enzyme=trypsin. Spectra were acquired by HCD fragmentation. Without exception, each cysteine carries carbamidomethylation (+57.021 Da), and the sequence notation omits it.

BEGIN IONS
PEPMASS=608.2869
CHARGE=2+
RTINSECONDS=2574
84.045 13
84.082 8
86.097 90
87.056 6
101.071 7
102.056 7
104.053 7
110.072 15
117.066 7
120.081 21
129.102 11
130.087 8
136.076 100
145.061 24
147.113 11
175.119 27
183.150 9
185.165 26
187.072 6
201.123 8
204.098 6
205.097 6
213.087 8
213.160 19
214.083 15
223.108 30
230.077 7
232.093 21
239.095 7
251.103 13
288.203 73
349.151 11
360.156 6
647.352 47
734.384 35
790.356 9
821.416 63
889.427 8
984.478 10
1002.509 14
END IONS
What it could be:
1) SGSYSSPFDLR (confidence 99%)
Modified residues: none | Elemental formula: C53H78N14O19 | Precursor error: +2.0 ppm | Cleavages seen: 7 of 10 | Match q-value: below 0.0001 | Residues the ladder does not order: S1-G2, P7-D9
Fragment ions: {"L/I immonium": 86.097, "a2": 117.066, "F immonium": 120.081, "Y immonium": 136.076, "b2": 145.061, "y1": 175.119, "a3": 204.098, "b3-H2O": 214.083, "int. SY-CO": 223.108, "b3": 232.093, "int. SY": 251.103, "y2": 288.203, "int. PFD": 360.156, "y5": 647.352, "y6": 734.384, "y7": 821.416, "y8": 984.478}